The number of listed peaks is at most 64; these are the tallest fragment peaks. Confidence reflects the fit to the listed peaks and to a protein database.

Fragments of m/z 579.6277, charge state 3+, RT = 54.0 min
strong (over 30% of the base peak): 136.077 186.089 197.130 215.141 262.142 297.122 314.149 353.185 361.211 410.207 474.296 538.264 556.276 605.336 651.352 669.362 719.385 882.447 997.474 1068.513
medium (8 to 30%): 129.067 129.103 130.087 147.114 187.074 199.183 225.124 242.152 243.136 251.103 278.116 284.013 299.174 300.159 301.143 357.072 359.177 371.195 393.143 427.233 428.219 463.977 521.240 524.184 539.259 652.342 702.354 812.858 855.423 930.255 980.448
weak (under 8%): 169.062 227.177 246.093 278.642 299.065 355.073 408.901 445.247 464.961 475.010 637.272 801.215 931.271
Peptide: ELQGQLADYNMLVDK
Certainty: near certain
Mods: none
Calculated monoisotopic mass: 1735.8451 Da
Cleavages seen: 13 of 14
Source protein: Intraflagellar transport protein 74 homolog (IFT74, Q96LB3)
Residues: 145-159
Protein's organism: Homo sapiens
Precursor neutral mass: 1735.861 Da
Stretches of unproven order: E1-L2
Marked peaks: 129.103 = y1-H2O; 130.087 = y1-NH3; 136.077 = Y immonium; 147.114 = y1; 186.089 = internal QG; 187.074 = internal AD; 215.141 = a2; 225.124 = b2-H2O; 242.152 = internal LQ; 243.136 = b2; 246.093 = internal NM; 262.142 = y2; 278.116 = internal YN; 299.174 = internal LQG; 300.159 = internal LAD; 314.149 = internal QGQ; 353.185 = b3-H2O; 359.177 = internal NML; 361.211 = y3; 371.195 = b3; 393.143 = internal DYN; 410.207 = b4-H2O; 427.233 = internal LQGQ; 428.219 = b4; 474.296 = y4; 524.184 = internal DYNM; 538.264 = b5-H2O; 556.276 = b5; 605.336 = y5; 651.352 = b6-H2O; 652.342 = b6-NH3; 669.362 = b6; 702.354 = y6-NH3; 719.385 = y6; 855.423 = b8; 882.447 = y7; 980.448 = y8-NH3; 997.474 = y8; 1068.513 = y9

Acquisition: The sample under study is from Homo sapiens. Proteins were cut into peptides with trypsin. These are HCD spectra.